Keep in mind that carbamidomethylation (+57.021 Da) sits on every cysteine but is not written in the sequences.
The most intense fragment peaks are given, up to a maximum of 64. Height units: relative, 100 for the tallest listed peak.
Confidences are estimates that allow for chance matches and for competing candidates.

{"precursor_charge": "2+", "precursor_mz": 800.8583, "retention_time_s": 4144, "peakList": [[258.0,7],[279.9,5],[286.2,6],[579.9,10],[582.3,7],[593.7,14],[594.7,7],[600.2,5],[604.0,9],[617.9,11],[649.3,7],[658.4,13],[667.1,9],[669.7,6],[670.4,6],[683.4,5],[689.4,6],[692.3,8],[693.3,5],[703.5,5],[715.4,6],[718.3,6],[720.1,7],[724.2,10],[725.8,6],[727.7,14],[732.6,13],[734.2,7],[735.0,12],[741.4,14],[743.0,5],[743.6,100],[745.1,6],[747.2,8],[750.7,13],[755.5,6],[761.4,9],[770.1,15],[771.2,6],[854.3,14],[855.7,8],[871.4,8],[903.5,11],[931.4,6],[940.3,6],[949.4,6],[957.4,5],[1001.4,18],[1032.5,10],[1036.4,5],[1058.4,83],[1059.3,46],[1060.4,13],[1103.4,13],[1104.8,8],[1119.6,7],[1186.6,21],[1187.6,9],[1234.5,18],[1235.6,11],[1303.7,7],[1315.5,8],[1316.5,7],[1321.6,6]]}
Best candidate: DGIEKGFREAMSCT
Chance of being right: 0.99
Runners-up: none found
Mods: only the fixed ones
Chemical formula: C65H105N19O24S2
Error: -0.1 ppm
Protein: Probable transketolase (SPBC2G5.05, Q9URM2)
Protein positions: 230-243
Order not shown by the fragments: G2-I3
Fragment ions:
258.0 → a3
279.9 → y2
286.2 → b3
582.3 → b6-H2O
593.7 → y10^2
600.2 → b6
617.9 → b11^2
658.4 → y11^2
741.4 → b13^2
743.6 → y13^2
747.2 → b7
854.3 → y7
903.5 → b8
1001.4 → y8
1032.5 → b9
1058.4 → y9
1059.3 → y9+i
1103.4 → b10
1186.6 → y10
1187.6 → y10+i
1234.5 → b11
1235.6 → b11+i
1315.5 → y11
1316.5 → y11+i
1321.6 → b12

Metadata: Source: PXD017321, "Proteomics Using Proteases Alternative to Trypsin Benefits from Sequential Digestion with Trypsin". Sampled organism(s): Schizosaccharomyces pombe OY26. The sample: strain: oy26; material: whole cell lysate; extract: in-gel digest with AspN. Proteins were subjected to digestion with Asp-N. Peptides were fragmented with CID and the spectra were recorded on LTQ Orbitrap Elite. Fragment masses are of low resolution, good to about 0.5 m/z.